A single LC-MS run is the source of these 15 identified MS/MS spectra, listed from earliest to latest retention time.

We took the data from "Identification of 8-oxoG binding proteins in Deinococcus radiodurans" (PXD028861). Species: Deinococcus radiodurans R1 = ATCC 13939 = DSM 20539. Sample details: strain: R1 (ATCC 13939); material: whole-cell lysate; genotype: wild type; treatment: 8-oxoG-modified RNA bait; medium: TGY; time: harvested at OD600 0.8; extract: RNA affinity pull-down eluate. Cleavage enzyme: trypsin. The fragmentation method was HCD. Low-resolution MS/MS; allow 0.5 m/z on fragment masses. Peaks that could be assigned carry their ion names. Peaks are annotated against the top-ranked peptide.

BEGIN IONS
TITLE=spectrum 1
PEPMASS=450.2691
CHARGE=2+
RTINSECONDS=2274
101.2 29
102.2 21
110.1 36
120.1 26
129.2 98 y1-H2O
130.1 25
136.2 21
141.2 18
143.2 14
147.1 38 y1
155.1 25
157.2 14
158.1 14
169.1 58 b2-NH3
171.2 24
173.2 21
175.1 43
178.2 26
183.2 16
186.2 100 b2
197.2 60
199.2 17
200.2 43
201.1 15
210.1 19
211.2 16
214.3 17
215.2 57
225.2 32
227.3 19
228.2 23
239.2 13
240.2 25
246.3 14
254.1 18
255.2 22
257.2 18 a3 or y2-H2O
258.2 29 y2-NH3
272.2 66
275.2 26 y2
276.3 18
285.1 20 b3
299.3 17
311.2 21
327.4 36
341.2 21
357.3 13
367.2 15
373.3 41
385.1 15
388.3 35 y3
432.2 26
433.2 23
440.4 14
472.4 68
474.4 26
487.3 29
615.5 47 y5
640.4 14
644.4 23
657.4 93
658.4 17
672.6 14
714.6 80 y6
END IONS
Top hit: GQVNLLQK (almost certain)
Mods: none; Share of listed intensity explained: 28%; Taxon: Deinococcus radiodurans; Residues the ladder does not order: G1-Q2, N4-L5

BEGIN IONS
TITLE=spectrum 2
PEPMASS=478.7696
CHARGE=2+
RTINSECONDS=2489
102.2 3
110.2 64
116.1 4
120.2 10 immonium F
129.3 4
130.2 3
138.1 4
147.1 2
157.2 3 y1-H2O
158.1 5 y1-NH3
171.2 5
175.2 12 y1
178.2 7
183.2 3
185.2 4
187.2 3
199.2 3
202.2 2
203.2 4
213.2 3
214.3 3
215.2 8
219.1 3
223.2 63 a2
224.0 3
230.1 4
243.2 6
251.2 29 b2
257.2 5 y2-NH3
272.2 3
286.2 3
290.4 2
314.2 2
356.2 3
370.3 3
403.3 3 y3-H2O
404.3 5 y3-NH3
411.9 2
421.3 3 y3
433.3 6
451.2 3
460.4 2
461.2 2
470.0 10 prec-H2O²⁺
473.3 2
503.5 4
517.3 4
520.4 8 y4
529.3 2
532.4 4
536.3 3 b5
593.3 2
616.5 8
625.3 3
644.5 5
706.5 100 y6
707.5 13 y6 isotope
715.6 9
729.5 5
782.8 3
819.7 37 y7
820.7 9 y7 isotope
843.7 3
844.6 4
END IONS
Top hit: HIGEVFVR (almost certain)
Mods: none; Share of listed intensity explained: 58%; Taxon: Deinococcus radiodurans; Residues the ladder does not order: G3-E4, F6-V7

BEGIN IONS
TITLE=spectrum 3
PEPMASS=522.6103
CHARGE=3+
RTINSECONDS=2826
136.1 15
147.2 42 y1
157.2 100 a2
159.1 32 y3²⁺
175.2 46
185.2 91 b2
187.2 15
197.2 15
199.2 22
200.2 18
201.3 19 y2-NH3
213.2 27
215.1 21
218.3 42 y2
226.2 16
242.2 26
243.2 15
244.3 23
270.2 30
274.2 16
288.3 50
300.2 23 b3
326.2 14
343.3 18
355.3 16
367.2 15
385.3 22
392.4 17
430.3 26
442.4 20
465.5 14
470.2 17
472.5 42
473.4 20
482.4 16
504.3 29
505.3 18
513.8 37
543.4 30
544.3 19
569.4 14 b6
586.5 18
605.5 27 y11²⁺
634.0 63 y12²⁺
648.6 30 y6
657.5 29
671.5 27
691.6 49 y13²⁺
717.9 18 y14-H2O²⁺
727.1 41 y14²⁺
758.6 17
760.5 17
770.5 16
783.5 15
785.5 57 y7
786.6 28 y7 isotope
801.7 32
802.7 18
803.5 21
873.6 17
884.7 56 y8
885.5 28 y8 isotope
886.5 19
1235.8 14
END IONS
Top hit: LADGPDIVHTETVAK (almost certain)
Mods: none; Share of listed intensity explained: 43%; Taxon: Deinococcus radiodurans; Residues the ladder does not order: P5-D6, T10-T12

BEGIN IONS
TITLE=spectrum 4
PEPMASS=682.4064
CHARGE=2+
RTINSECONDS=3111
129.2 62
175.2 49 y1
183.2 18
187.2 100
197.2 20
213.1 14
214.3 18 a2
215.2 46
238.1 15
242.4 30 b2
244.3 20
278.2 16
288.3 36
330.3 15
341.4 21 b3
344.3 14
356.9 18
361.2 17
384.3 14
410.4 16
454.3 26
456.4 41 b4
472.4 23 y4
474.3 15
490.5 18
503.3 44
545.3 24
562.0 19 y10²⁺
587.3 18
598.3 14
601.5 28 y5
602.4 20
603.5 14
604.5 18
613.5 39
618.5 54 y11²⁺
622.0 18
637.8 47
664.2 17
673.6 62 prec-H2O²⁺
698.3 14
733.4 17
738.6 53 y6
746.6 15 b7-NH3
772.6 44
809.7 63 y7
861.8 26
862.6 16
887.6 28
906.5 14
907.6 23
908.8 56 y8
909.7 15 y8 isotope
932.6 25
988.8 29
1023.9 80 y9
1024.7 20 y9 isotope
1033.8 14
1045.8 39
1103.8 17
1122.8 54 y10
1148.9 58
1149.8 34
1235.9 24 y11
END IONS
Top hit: KLVDVAHEVVVR (almost certain)
Mods: none; Share of listed intensity explained: 38%; Taxon: Deinococcus radiodurans; Residues the ladder does not order: none

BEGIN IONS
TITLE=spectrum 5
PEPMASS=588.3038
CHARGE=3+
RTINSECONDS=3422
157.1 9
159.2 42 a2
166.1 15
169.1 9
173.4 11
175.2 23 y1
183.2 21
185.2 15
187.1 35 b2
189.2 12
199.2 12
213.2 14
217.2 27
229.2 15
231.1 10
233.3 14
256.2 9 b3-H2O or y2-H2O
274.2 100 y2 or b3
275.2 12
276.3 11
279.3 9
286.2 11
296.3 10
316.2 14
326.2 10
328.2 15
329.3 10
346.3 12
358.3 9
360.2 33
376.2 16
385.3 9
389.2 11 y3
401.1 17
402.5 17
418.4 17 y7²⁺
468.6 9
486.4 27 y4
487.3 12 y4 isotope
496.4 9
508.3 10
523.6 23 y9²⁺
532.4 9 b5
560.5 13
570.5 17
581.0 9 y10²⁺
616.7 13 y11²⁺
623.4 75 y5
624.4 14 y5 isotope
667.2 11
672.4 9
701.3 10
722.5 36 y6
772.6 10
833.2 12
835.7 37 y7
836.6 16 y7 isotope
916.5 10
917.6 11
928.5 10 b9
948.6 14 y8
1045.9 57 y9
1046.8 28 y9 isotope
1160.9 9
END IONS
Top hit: VSSEEADPILVHPDVR (almost certain)
Mods: none; Share of listed intensity explained: 53%; Taxon: Deinococcus radiodurans; Residues the ladder does not order: V1-S2, S3-E5, D14-V15

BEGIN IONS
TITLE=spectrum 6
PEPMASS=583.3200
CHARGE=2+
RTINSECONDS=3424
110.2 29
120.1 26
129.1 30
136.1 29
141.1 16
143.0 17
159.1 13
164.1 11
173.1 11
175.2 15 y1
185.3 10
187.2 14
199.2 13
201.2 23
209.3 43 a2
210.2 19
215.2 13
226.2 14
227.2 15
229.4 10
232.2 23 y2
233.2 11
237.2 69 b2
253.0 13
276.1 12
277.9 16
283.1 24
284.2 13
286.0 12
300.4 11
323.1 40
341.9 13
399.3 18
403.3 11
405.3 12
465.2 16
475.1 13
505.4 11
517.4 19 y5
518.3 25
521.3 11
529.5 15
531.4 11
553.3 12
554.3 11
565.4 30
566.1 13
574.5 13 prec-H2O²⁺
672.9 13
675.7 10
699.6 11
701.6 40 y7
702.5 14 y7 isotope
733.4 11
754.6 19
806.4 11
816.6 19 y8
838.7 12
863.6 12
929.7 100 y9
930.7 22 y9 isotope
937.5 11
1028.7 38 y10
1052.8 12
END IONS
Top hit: HVLDALVADGR (almost certain)
Mods: none; Share of listed intensity explained: 34%; Taxon: Deinococcus radiodurans; Residues the ladder does not order: A5-L6, V7-D9

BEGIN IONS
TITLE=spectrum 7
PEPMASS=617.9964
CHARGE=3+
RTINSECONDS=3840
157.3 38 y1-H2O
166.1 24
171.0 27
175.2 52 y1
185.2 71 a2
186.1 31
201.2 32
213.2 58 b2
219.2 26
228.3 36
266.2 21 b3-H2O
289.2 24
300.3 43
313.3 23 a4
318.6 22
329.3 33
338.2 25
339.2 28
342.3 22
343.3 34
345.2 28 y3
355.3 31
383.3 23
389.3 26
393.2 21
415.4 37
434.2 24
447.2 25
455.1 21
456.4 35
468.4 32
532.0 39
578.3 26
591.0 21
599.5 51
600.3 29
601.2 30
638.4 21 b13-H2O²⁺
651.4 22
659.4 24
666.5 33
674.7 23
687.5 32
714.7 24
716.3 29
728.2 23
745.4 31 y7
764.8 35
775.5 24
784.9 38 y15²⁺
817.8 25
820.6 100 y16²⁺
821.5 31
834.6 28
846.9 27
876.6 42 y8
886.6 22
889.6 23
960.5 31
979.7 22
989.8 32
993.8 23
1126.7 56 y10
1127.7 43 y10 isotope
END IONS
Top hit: IVAGQGTVHLMGEDVAVR (highly likely)
Mods: none; Share of listed intensity explained: 31%; Taxon: Deinococcus radiodurans; Residues the ladder does not order: I1-V2, G4-V8, H9-L10, G12-V15, A16-V17

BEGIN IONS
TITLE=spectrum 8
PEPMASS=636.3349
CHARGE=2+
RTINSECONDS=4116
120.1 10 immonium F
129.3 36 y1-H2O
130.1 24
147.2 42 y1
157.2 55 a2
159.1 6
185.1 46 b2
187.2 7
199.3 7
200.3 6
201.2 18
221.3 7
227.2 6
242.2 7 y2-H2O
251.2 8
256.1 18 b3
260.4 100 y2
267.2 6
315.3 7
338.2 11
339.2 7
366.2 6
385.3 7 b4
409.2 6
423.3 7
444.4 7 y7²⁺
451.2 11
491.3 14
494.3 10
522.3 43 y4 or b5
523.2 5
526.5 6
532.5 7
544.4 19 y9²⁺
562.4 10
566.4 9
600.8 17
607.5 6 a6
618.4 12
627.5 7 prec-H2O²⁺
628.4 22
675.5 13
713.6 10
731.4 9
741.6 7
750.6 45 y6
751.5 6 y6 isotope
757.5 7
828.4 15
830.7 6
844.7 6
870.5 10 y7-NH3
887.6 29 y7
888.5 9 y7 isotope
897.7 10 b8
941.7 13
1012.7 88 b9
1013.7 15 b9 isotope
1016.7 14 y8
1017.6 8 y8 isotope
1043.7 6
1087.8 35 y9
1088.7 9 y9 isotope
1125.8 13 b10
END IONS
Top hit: ALAEHLDFDLK (almost certain)
Mods: none; Share of listed intensity explained: 66%; Taxon: Deinococcus radiodurans; Residues the ladder does not order: A1-L2, L6-F8

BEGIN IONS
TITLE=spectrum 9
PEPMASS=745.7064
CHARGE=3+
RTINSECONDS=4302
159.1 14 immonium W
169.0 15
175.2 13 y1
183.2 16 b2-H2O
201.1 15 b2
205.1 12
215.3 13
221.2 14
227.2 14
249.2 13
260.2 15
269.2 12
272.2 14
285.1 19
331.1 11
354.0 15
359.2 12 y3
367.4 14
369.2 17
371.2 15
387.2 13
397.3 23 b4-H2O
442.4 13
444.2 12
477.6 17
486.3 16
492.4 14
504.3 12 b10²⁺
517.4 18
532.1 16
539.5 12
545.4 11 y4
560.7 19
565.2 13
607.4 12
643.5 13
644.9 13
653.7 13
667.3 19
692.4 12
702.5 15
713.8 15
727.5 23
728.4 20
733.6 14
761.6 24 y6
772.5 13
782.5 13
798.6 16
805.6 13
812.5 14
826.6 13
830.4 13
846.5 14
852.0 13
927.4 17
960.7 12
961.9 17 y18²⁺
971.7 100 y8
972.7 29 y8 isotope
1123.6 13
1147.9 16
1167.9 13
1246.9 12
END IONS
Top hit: EALTPESHAASAVPLSEWPSR (highly likely)
Mods: none; Share of listed intensity explained: 28%; Taxon: Deinococcus radiodurans; Residues the ladder does not order: E1-A2, T4-A10, S11-V13, P14-L15, S16-E17, P19-S20

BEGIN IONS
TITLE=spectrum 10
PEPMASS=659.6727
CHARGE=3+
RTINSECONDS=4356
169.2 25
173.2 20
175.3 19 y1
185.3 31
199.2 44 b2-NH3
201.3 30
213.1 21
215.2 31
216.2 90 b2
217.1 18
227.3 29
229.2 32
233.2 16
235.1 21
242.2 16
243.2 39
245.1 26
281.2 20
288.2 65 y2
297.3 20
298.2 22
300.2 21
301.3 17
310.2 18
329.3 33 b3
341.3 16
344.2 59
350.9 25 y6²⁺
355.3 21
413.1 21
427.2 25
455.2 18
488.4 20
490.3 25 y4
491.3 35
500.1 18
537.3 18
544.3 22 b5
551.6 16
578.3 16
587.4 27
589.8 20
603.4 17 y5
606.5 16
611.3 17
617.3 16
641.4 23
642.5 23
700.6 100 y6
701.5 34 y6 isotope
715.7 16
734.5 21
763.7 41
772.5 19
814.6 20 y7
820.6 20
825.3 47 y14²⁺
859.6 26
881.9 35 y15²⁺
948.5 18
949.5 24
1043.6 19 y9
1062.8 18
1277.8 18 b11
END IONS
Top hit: SQLSQFKDQTNPLSDLR (almost certain)
Mods: none; Share of listed intensity explained: 36%; Taxon: Deinococcus radiodurans; Residues the ladder does not order: S1-Q2, S4-Q5, F6-D8, Q9-T10, S14-D15

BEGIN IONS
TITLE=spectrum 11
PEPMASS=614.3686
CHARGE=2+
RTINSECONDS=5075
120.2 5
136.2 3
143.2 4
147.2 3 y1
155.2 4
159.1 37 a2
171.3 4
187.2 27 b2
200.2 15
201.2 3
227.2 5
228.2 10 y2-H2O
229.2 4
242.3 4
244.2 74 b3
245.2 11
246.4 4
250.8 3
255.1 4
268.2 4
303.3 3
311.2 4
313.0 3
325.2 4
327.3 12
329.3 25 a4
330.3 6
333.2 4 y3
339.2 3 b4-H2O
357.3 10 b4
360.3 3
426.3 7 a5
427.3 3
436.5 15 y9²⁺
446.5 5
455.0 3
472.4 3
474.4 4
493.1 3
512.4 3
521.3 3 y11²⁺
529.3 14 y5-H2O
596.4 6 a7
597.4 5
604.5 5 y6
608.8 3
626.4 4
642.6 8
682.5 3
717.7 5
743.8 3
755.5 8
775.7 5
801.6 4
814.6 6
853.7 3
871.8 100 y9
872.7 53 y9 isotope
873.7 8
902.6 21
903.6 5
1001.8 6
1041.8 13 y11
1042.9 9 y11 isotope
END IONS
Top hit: SVGLPGLGTLSVK (almost certain)
Mods: none; Share of listed intensity explained: 64%; Taxon: Deinococcus radiodurans; Residues the ladder does not order: S1-V2, P5-L7, G8-L10, S11-V12

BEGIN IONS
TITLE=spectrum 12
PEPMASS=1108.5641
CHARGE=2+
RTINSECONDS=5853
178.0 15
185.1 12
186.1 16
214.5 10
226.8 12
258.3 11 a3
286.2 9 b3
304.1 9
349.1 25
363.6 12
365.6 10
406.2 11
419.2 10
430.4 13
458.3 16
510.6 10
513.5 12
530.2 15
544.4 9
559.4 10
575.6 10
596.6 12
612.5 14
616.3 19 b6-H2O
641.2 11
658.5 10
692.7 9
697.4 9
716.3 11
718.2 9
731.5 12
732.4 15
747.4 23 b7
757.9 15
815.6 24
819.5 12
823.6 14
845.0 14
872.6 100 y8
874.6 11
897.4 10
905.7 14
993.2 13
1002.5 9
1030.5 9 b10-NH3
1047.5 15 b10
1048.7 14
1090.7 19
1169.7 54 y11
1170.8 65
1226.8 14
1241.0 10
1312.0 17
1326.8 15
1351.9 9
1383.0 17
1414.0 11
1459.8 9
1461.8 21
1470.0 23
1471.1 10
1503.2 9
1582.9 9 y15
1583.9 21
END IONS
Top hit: DLGYGQLDNAPSLPGSELTIR (highly likely)
Mods: none; Share of listed intensity explained: 24%; Taxon: Deinococcus radiodurans; Residues the ladder does not order: D1-G3, Y4-Q6, D8-A10, P11-L13, P14-R21

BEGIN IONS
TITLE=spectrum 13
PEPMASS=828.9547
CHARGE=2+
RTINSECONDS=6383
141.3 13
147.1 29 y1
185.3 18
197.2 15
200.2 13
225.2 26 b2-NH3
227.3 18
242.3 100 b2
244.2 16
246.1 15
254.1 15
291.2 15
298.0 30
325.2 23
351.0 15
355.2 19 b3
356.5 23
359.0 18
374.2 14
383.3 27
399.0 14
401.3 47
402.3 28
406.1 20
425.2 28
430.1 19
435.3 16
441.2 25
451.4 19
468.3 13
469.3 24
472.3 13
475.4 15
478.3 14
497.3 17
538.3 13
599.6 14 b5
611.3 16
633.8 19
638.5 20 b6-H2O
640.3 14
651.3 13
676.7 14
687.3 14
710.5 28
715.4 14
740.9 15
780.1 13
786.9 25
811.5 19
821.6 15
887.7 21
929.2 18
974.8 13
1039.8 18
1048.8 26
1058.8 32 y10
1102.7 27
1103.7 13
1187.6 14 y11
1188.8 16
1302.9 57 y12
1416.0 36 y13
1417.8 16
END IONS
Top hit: LQIDEGLMNQLAALK (highly likely)
Mods: none; Share of listed intensity explained: 26%; Taxon: Deinococcus radiodurans; Residues the ladder does not order: L1-Q2, G6-L14

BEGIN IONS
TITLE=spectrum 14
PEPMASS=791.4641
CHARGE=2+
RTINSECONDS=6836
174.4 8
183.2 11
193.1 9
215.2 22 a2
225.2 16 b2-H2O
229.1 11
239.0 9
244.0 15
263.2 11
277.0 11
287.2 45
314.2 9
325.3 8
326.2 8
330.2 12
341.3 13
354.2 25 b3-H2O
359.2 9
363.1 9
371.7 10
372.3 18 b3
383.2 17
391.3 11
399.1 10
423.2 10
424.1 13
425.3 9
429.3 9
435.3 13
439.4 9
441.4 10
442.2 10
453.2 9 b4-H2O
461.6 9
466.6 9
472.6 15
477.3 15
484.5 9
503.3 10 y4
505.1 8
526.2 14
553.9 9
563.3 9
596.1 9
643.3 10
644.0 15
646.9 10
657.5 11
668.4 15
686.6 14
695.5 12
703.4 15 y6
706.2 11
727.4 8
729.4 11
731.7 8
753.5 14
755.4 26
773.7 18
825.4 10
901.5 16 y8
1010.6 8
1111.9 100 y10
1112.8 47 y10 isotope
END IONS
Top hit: ELEVPIVVLSQLSR (highly likely)
Mods: none; Share of listed intensity explained: 30%; Taxon: Deinococcus radiodurans; Residues the ladder does not order: E1-E3, P5-I6, L9-S10, Q11-R14

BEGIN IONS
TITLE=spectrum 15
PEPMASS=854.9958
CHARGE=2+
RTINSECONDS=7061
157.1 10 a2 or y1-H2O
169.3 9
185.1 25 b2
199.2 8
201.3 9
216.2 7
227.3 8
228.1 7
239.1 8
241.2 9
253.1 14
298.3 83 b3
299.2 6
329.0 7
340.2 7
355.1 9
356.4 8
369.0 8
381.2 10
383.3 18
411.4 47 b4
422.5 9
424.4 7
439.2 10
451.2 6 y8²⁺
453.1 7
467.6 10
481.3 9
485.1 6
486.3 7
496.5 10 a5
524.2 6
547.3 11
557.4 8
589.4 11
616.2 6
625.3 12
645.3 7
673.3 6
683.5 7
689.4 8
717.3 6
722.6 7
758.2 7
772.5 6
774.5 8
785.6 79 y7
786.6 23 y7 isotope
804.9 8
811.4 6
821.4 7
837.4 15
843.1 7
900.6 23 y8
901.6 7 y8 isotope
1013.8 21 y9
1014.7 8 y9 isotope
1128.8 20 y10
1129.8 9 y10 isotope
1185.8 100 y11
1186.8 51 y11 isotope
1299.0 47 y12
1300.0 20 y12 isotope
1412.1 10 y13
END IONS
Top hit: IALLLGDLDPALELSR (almost certain)
Mods: none; Share of listed intensity explained: 61%; Taxon: Deinococcus radiodurans; Residues the ladder does not order: I1-A2, P10-R16